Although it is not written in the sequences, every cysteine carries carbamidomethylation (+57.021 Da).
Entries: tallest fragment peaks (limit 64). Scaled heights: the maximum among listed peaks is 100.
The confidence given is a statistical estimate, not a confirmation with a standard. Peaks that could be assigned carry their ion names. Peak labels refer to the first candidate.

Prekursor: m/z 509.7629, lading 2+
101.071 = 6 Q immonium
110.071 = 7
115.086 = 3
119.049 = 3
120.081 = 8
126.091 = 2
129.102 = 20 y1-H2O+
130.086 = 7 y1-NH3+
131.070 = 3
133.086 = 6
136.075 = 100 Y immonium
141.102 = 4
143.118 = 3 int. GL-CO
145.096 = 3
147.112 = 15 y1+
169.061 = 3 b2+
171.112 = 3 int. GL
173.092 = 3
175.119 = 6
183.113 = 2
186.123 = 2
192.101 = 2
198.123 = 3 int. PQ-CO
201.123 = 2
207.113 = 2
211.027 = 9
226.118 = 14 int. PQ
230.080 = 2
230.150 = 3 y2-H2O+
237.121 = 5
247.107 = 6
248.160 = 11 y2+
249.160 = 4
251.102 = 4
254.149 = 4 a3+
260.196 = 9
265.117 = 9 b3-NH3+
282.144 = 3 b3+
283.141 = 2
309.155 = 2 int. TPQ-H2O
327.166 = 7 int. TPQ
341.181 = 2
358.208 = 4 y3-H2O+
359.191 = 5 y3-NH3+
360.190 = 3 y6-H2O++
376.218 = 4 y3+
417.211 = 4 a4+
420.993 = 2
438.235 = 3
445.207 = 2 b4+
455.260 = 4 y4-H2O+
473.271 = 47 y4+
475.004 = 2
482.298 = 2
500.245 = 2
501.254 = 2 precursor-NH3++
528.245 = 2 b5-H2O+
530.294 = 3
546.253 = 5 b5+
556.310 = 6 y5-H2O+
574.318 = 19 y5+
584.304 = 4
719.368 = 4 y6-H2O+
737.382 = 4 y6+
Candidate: [-17.0265]-QGLYTPQTK
Confidence: almost certain
Also possible: none found
Chemical formula: C46H71N11O15; Calculated monoisotopic mass: 1017.5131 Da; Bond coverage: 7 of 8; From protein: Kinetochore protein NDC80 homolog (NDC80, O14777); Residues: 27-35; Organism: Homo sapiens; Measured neutral mass: 1017.511 Da

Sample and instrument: The sample originates from Homo sapiens. Experimental condition: run type: fraction series; strain: MHCC97H; material: cells; health: hepatocellular carcinoma; method: Q Exactive, data-dependent LC-MS/MS. MS/MS fragmentation: HCD.